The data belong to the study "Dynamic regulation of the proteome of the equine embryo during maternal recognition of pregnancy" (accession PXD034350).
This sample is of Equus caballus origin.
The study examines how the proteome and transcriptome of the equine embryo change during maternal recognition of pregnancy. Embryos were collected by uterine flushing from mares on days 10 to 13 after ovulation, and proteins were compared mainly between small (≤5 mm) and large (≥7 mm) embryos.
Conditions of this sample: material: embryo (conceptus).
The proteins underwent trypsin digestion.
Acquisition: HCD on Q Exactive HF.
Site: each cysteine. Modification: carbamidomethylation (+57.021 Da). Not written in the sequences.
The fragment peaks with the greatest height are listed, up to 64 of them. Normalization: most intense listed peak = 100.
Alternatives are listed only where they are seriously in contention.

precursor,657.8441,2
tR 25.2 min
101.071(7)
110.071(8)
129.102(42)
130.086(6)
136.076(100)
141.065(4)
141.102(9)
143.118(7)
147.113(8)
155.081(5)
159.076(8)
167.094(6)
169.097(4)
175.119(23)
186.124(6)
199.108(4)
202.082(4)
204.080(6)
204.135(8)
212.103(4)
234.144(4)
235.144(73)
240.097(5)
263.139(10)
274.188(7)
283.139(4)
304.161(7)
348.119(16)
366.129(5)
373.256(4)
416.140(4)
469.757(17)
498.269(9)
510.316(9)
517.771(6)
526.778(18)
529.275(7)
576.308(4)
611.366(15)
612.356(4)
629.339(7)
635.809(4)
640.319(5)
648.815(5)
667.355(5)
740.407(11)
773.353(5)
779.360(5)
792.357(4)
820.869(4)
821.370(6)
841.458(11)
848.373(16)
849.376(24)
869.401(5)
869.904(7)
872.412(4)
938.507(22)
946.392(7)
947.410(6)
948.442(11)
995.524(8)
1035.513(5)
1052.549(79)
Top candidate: YVGGPTETHVVR [99%]
Formula: C58H91N17O18 | Theoretical neutral mass: 1313.6728 Da | Error: +0.6 ppm | Backbone bonds with an ion: 11 of 11 | Source protein: Tripeptidyl-peptidase 1 (TPP1, F6TJX5) | Location: 162-173 | Observed mass: 1313.674 Da | Specificity: one end was not made by the enzyme | Stretches of unproven order: none
Matched peaks: 110.071: H immonium | 136.076: Y immonium | 155.081: GP internal | 175.119: y1 | 199.108: PT internal | 212.103: GGP internal | 235.144: a2 | 263.139: b2 | 274.188: y2 | 373.256: y3 | 469.757: y8^2 | 498.269: y9^2 | 510.316: y4 | 517.771: y10-H2O^2 | 526.778: y10^2 | 576.308: y11^2 | 611.366: y5 | 740.407: y6 | 841.458: y7 | 938.507: y8 | 995.524: y9 | 1035.513: y10-NH3 | 1052.549: y10